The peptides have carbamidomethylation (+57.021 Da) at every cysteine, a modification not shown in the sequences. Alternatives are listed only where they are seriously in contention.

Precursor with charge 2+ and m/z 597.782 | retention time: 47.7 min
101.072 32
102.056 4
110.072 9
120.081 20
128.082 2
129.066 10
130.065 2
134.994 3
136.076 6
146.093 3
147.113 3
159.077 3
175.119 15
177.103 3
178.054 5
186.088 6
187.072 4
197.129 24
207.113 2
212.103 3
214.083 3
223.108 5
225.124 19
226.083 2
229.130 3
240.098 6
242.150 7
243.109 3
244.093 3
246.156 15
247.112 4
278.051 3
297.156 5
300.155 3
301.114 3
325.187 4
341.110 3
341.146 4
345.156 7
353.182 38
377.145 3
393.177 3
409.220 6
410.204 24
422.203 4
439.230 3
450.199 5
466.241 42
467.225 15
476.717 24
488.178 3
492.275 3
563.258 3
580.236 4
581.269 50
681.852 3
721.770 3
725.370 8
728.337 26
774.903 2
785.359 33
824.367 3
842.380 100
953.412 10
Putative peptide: (pyro)-QLQGGFDGYAR (99%)
Modified residues: cyclisation to pyroglutamate on the N-terminus; Formula: C53H75N15O17; Calculated mass: 1193.5465 Da; Bonds covered: 9 of 10; Protein match: Transcription factor Maf (MAF, O75444); Location: 123-133; Observed mass: 1193.549 Da; Order not shown by the fragments: Q1-L2
Ions assigned:
101.072 32 imm. Q
102.056 4 unknown
110.072 9 unknown
120.081 20 imm. F
128.082 2 unknown
129.066 10 unknown
130.065 2 unknown
134.994 3 unknown
136.076 6 imm. Y
146.093 3 unknown
147.113 3 unknown
159.077 3 unknown
175.119 15 y1
177.103 3 unknown
178.054 5 unknown
186.088 6 QG internal
187.072 4 unknown
197.129 24 a2
207.113 2 b2-H2O
212.103 3 unknown
214.083 3 unknown
223.108 5 unknown
225.124 19 b2
226.083 2 unknown
229.130 3 y2-NH3
240.098 6 unknown
242.150 7 LQ internal
243.109 3 QGG internal
244.093 3 unknown
246.156 15 y2
247.112 4 unknown
278.051 3 unknown
297.156 5 unknown
300.155 3 unknown
301.114 3 unknown
325.187 4 a3
341.110 3 unknown
341.146 4 unknown
345.156 7 unknown
353.182 38 b3
377.145 3 GGFD internal
393.177 3 unknown
409.220 6 y3
410.204 24 b4
422.203 4 unknown
439.230 3 a5
450.199 5 b5-NH3
466.241 42 y4
467.225 15 b5
476.717 24 y9-H2O 2+
488.178 3 unknown
492.275 3 unknown
563.258 3 y5-H2O
580.236 4 unknown
581.269 50 y5
681.852 3 unknown
721.770 3 unknown
725.370 8 unknown
728.337 26 y6
774.903 2 unknown
785.359 33 y7
824.367 3 y8-H2O
842.380 100 y8
953.412 10 y9-NH3

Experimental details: The material is from Homo sapiens. Sample conditions: strain: U2OS; material: cells; method: Q Exactive HF; fraction: F3. Fragmentation: HCD.